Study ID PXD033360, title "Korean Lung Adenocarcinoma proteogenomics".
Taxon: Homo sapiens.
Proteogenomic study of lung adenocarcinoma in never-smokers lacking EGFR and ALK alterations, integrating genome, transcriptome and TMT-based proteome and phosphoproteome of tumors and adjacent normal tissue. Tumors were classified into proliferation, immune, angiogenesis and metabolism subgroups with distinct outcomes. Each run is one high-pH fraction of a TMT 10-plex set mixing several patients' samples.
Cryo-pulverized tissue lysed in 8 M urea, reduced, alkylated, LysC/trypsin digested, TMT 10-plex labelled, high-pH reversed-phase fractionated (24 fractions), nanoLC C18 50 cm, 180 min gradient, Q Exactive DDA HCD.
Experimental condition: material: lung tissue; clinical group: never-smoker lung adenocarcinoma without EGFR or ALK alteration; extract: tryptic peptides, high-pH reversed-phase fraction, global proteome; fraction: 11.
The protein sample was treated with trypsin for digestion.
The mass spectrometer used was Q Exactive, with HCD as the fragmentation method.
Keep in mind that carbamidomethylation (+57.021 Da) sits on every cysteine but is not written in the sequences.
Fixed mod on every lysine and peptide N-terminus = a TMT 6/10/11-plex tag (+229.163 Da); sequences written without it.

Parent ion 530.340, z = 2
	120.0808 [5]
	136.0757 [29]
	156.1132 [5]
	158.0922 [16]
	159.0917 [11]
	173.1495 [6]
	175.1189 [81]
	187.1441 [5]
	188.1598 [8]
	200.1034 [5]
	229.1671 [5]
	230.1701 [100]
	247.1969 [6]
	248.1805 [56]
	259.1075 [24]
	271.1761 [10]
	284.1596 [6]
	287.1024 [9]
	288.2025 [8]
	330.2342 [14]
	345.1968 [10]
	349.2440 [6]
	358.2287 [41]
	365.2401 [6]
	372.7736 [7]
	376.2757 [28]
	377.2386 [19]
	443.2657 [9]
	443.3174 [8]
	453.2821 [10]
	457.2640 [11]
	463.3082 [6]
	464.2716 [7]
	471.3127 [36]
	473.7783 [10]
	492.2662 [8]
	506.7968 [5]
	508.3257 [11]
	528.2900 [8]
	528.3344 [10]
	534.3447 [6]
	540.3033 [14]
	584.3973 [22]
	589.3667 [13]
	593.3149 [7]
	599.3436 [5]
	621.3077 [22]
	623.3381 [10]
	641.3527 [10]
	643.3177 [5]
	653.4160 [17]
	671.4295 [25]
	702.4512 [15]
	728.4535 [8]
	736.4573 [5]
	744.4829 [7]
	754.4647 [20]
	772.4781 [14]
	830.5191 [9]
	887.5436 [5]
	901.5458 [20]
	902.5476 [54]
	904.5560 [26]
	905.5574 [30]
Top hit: QIISTIR (0.99)
Mods: only the fixed ones; Chemical formula: C44[13C]4H87N12[15N]O13; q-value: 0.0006; Taxon: Homo sapiens; Observed mass: 1058.665 Da
Marked peaks: 175.12 [y1 +R], 288.20 [y2 +I], 589.37 [y5 +IST], 702.45 [y6 +I], 358.23 [b1 +Q], 471.31 [b2 +I], 584.40 [b3 +I], 671.43 [b4 +S], 772.48 [b5 +T], 158.09 [y1-NH3], 271.18 [y2-NH3], 653.42 [b4-H2O], 754.46 [b5-H2O], 330.23 [a1], 443.32 [a2], 744.48 [a5], 230.17 [cleaved tag]